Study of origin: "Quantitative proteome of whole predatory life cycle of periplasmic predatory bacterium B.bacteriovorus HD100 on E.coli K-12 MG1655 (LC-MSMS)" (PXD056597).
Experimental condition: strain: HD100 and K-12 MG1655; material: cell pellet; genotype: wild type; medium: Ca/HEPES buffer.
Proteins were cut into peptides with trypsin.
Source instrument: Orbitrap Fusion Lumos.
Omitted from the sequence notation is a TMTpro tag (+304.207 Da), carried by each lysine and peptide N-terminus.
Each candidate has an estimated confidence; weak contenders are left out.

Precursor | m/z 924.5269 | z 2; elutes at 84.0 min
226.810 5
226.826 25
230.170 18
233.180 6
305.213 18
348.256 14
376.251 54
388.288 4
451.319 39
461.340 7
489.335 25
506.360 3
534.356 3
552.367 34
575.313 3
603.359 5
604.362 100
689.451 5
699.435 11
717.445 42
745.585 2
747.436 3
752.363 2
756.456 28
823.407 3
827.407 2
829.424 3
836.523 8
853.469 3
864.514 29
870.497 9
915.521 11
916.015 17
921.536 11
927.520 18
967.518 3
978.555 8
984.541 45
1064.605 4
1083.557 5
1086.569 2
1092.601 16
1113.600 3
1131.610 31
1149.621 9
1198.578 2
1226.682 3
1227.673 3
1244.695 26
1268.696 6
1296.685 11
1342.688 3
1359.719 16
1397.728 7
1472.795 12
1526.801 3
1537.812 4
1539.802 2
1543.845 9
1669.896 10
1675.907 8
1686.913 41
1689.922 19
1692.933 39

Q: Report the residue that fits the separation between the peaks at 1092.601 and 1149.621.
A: Peak-to-peak difference 57.020; matches glycine (G), residue mass 57.021.

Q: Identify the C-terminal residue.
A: That is lysine (K).

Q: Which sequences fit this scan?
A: AIDLFGGNGFTK (confident)

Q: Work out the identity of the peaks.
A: 604.362 b3, 376.251 b1, 984.541 y7, 717.445 b4, 451.319 y1, 552.367 y2, 1131.610 y8, 864.514 b5, 756.456 y4, 1244.695 y9, 489.335 b2, 305.213 intact tag, 927.520 y6, 916.015 parent-NH3++, 1359.719 y10, 1092.601 b8, 348.256 a1, 1472.795 y11, 699.435 y3, 921.536 b6, 915.521 parent-H2O++, 1296.685 b10, 1149.621 b9, 870.497 y5, 836.523 a5, 978.555 b7, 1397.728 b11, 461.340 a2, 1268.696 a10, 689.451 a4, 1064.605 a8, 967.518 y7-NH3, 1113.600 y8-H2O, 534.356 y2-H2O, 853.469 y5-NH3, 1342.688 y10-NH3, 1227.673 y9-NH3, 1226.682 y9-H2O

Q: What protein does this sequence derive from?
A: Short/branched chain specific acyl-CoA dehydrogenase, mitochondrial (Bd1973, Q6MLN4), residues 342 to 353.

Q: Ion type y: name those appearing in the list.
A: y1, y2, y3, y4, y5, y6, y7, y8, y9, y10 and y11.

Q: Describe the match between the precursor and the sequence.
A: The computed m/z is 924.5292; the error is therefore -2.5 ppm.

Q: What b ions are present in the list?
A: b1, b2, b3, b4, b5, b6, b7, b8, b9, b10 and b11.